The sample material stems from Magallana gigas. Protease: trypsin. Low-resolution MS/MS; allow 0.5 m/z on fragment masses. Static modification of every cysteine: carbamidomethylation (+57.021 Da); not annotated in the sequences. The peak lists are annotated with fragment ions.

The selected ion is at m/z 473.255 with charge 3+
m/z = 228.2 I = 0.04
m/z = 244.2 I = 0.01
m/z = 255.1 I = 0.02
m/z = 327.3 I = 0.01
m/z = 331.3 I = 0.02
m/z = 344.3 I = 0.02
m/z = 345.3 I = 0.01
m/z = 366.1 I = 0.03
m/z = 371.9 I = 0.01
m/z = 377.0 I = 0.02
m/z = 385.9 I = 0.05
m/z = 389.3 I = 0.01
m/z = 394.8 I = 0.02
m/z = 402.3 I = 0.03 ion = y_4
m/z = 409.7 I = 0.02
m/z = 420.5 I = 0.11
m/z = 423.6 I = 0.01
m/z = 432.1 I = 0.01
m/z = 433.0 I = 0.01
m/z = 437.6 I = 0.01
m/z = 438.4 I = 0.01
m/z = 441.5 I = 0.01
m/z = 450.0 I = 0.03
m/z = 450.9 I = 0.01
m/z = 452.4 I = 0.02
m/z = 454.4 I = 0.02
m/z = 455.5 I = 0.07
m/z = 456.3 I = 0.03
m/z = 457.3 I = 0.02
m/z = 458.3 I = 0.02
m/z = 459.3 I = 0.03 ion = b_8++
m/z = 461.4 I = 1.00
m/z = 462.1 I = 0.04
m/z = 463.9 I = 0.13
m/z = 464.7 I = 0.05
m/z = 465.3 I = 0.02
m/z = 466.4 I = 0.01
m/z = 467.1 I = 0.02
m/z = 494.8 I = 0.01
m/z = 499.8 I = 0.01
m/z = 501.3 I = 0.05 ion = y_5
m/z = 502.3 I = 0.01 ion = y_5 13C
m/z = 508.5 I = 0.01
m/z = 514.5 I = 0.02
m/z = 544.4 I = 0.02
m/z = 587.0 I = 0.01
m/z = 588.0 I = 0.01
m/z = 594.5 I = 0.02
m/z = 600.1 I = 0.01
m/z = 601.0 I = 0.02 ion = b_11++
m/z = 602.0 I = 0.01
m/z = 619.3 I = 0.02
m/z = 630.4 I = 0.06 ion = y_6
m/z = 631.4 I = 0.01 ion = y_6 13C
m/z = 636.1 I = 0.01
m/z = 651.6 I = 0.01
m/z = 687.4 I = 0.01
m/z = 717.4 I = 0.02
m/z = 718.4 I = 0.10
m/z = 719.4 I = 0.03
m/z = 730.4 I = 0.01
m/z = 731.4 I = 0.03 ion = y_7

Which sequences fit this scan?
#1 DKLDQSTEVALAK [0.99]